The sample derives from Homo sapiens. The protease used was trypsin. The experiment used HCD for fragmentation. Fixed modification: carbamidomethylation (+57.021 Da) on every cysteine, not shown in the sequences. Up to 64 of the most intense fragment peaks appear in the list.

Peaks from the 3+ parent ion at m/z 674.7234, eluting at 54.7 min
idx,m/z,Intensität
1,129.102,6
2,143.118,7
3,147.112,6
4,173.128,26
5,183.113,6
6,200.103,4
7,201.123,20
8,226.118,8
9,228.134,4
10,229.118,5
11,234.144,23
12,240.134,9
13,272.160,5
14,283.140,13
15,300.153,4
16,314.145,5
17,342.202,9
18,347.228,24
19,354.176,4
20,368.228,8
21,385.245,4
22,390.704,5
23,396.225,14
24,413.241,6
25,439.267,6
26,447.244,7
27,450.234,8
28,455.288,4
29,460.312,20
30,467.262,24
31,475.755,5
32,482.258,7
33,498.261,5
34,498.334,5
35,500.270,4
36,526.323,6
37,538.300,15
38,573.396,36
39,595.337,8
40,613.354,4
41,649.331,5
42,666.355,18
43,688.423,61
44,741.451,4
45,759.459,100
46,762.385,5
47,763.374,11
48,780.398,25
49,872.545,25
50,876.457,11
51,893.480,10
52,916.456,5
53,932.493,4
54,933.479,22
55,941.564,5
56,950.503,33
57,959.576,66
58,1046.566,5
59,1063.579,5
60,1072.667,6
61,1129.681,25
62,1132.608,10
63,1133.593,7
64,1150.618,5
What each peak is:
  129.102 y1-H2O
  147.112 y1
  173.128 IS-CO internal
  183.113 IS-H2O internal
  200.103 AQ internal
  201.123 IS internal
  226.118 PQ internal
  228.134 NL internal
  229.118 N(+0.98)L internal
  234.144 y2
  272.160 SLA internal
  283.140 b3
  300.153 LAN(+0.98) internal
  314.145 AQN internal
  342.202 N(+0.98)LL internal
  347.228 y3
  368.228 a4
  385.245 ISLA internal
  396.225 b4
  413.241 LAN(+0.98)L internal
  439.267 a5
  450.234 b5-NH3
  455.288 N(+0.98)LLL internal
  460.312 y4
  467.262 b5
  538.300 b6
  573.396 y5
  649.331 b7-NH3
  666.355 b7
  688.423 y6
  741.451 y7-H2O
  759.459 y7
  762.385 b8-H2O
  763.374 b8-NH3
  780.398 b8
  872.545 y8
  876.457 b9-NH3
  893.480 b9
  932.493 b10-H2O
  933.479 b10-NH3
  941.564 y9-H2O
  950.503 b10
  959.576 y9
  1046.566 b11-NH3
  1063.579 b11
  1072.667 y10
  1129.681 y11
  1132.608 b12-H2O
  1133.593 b12-NH3
  1150.618 b12
Likeliest peptide: GPQLAAQNLGISLAN(+0.98)LLLSK
How sure: 98%
Modified residues: deamidation on N15; Formula: C90H156N24O28; Source protein: Porphobilinogen deaminase (HMBS, P08397); Location: 326-345; Precursor neutral mass: 2021.148 Da